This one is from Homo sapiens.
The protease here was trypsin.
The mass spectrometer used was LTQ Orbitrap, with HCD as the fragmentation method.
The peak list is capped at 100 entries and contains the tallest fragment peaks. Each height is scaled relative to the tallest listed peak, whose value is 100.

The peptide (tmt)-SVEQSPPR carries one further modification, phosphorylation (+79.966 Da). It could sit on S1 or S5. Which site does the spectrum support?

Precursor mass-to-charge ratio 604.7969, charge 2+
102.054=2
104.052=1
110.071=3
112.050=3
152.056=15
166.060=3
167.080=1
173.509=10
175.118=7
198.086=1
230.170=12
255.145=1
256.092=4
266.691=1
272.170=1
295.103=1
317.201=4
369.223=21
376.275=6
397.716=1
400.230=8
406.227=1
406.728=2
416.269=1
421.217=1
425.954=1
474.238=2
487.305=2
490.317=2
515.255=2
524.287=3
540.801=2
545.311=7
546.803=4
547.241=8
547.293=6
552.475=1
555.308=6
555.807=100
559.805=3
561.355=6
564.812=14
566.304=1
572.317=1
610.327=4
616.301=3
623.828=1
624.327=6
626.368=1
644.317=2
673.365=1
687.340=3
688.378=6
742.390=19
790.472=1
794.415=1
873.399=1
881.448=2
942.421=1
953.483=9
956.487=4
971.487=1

The answer is S5, corresponding to (tmt)-SVEQS(ph)PPR. Looking at b1 at 317.201, b2 at 416.269 and b3 at 545.311, the match is with S5, not with S1.

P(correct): 0.99
Fragment annotation: 102.054 is immonium E, 175.118 is y1, 230.170 is tag ion, 255.145 is y2-NH3, 272.170 is y2, 317.201 is b1, 369.223 is y3, 416.269 is b2, 545.311 is b3, 555.807 is precursor-H3PO4^2, 566.304 is y5-H3PO4, 673.365 is b4, 742.390 is b5-H3PO4, 794.415 is y7-H3PO4